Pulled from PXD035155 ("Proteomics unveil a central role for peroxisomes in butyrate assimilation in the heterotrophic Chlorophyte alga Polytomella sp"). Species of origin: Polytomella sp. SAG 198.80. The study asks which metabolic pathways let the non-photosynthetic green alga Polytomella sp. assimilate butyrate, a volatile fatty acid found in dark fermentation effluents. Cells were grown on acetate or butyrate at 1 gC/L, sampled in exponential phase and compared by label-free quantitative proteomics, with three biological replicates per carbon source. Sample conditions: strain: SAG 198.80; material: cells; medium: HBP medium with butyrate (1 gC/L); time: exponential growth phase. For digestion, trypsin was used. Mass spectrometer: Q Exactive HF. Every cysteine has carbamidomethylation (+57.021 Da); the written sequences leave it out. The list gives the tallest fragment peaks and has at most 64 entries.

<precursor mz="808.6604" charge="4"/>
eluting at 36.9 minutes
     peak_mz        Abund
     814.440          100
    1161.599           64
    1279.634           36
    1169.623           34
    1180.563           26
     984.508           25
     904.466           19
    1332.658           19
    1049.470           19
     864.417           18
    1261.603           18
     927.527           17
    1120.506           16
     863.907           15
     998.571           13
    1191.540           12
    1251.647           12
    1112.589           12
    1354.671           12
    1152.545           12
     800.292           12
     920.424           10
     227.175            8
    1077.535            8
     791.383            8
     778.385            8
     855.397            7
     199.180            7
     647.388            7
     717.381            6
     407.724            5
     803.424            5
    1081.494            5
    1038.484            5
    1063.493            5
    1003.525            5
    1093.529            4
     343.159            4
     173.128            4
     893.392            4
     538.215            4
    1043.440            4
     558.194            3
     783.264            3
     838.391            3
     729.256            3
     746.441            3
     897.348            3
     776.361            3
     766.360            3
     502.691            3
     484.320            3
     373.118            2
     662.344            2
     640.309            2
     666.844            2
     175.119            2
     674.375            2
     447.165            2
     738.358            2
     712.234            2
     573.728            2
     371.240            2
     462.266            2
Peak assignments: {"y1": 175.119, "y6": 717.381, "y7": 814.440, "y7++": 407.724, "y8": 927.527, "y9": 998.571, "y10": 1112.589, "y11": 1169.623, "y16++": 863.907, "b2": 227.175, "y16-NH3++": 855.397, "a2": 199.180, "internal PCD": 373.118, "internal PCDGQ": 558.194}
First choice: ILVSGLWNAHVDTVPCDGQGNALPGEEVKR [90%]
Formula: C140H223N41O45S
Precursor mass error: -0.5 ppm
Share of listed intensity explained: 34%
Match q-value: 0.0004
From protein: Oxysterol-binding protein (PPAR00522_LOCUS22186, A0A7S0VRR3)
Measured neutral mass: 3230.612 Da
Order not fixed by the main ion series: V3-V14, P15-Q19, G25-K29